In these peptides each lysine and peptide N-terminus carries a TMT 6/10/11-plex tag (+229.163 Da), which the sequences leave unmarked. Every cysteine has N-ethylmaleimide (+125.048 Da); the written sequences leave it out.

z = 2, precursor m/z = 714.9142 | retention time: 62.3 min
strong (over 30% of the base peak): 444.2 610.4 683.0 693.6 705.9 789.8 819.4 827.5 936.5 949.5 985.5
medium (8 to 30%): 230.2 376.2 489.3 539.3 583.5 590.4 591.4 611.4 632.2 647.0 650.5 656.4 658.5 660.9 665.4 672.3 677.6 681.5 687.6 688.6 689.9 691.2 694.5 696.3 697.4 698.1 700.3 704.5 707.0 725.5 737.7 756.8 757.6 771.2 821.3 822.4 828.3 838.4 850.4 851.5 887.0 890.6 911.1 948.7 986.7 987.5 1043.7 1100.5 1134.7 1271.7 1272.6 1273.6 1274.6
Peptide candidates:
  VDFIDAYK, probability 99%
Modifications: only the fixed ones | Calculated mass: 1427.8066 Da | Explained intensity: 33% | Backbone bonds with an ion: 7 of 7 | From protein: Tetratricopeptide repeat domain 13 (Ttc13, A0A1L1SSC7) | Observed mass: 1427.814 Da | Order not shown by the fragments: none
Interpreted peaks: 819.4: b5 | 610.4: y3 | 985.5: y6 | 444.2: b2 | 705.9: parent-H2O++ | 376.2: y1 | 1100.5: y7 | 725.5: y4 | 704.5: b4 | 838.4: y5 | 890.6: b6 | 539.3: y2 | 611.4: y3 M+1

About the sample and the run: Organism: Mus musculus. Digestion was done with trypsin. The measurements used LTQ Orbitrap Velos as the mass spectrometer and CID for fragmentation. Fragment tolerance: 0.5 m/z.